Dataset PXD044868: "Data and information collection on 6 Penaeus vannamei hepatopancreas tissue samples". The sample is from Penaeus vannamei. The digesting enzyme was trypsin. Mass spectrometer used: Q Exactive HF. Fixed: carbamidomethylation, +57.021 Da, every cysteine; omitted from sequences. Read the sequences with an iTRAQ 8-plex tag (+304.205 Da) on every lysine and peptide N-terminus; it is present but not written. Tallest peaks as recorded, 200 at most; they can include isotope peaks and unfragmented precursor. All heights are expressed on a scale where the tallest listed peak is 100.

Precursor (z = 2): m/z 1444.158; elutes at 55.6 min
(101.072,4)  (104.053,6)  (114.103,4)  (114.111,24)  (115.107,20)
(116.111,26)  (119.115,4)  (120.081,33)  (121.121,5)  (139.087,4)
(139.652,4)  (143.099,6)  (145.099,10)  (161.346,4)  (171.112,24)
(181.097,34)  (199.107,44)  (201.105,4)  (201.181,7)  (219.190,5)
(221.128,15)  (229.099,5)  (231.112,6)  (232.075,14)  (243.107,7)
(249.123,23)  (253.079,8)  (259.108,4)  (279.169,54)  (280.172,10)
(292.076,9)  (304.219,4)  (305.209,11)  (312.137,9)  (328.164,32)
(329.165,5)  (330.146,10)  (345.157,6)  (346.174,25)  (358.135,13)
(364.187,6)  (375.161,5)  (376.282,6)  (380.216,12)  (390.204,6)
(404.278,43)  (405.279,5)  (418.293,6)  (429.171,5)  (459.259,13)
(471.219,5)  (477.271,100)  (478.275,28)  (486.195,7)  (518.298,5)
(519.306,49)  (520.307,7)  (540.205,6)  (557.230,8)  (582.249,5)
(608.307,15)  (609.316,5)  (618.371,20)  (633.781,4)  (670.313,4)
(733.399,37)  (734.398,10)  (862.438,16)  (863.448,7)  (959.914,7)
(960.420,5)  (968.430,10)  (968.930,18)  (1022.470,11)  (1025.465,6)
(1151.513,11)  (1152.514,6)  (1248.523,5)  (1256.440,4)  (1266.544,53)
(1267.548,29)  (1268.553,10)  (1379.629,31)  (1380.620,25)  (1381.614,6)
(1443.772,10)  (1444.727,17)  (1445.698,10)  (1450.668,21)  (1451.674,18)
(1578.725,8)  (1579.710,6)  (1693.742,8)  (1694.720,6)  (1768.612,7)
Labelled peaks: y2 = 279.169; y3 = 380.216; y4 = 477.271; y5 = 608.307; b1 = 404.278; b2 = 519.306; b3 = 618.371; b4 = 733.399; b5 = 862.438; b6 = 1022.470; b7 = 1151.513; b8 = 1266.544; b9 = 1379.629; b10 = 1450.668; b11 = 1578.725; b12 = 1693.742; y4-H2O = 459.259; b8-H2O = 1248.523; a1 = 376.282; internal PT-CO = 171.112; internal PT-H2O = 181.097; internal PT = 199.107; internal MP-CO = 201.105; internal TF-CO = 221.128; internal MP = 229.099; internal TF-H2O = 231.112; internal AC = 232.075; internal NQ = 243.107; internal TF = 249.123; internal CM = 292.076; internal MPT-H2O = 312.137; internal PTF-H2O = 328.164; internal MPT = 330.146; internal IAC = 345.157; internal PTF = 346.174; internal QDN = 358.135; internal AQDN = 429.171; internal DNQI = 471.219; internal QDNQ = 486.195; immonium Q = 101.072; immonium M = 104.053; cleaved tag = 305.209; tag reporter = 114.103; tag reporter = 114.111; tag reporter = 115.107; tag reporter = 116.111; tag reporter = 119.115; tag reporter = 121.121; y2 isotope = 280.172; internal PTF-H2O isotope = 329.165; b1 isotope = 405.279; y4 isotope = 478.275; b2 isotope = 520.307; y5 isotope = 609.316; b4 isotope = 734.398; b5 isotope = 863.448; b7 isotope = 1152.514; b8 isotope = 1267.548; b8 2nd isotope = 1268.553; b9 isotope = 1380.620; b9 2nd isotope = 1381.614; b10 isotope = 1451.674
Sequences that fit:
1) VDVDECEDIAQDNQIACMPTFL | almost certain
Modified residues: only the fixed ones
Cleavages seen: 16 of 21
Measured neutral mass: 2886.301 Da